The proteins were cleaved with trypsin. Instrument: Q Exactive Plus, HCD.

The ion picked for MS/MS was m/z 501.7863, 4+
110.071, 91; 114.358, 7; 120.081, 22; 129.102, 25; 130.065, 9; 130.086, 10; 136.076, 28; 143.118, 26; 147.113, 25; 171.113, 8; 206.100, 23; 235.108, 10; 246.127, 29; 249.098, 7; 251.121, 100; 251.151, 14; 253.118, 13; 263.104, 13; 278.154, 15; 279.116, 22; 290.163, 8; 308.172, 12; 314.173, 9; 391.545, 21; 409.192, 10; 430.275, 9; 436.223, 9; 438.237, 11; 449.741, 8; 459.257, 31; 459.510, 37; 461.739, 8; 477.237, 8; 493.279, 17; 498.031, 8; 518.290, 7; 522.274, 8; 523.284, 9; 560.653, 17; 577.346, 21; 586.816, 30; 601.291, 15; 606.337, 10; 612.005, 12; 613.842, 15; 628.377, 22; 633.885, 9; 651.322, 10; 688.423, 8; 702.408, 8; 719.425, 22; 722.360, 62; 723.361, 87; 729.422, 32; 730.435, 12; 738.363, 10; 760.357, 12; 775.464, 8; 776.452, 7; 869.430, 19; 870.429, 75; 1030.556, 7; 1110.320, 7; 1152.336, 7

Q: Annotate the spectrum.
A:
110.071,imm. H
129.102,y1-18
130.086,y1-17
136.076,imm. Y
143.118,a2
147.113,y1
171.113,b2
290.163,b3-18
308.172,b3
391.545,y9^3+
436.223,b4
438.237,y3
459.257,y15^4+
459.510,y15^4+ isotope
461.739,y7^2+
518.290,y8^2+
577.346,b11^2+
586.816,y9^2+
601.291,y4
606.337,b6
612.005,y15^3+
633.885,b12^2+
702.408,b13^2+
719.425,b7
738.363,y5
776.452,y13-17^2+

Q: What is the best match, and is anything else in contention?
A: GLHQLGLIHLAIHYYQK
Probability: 99%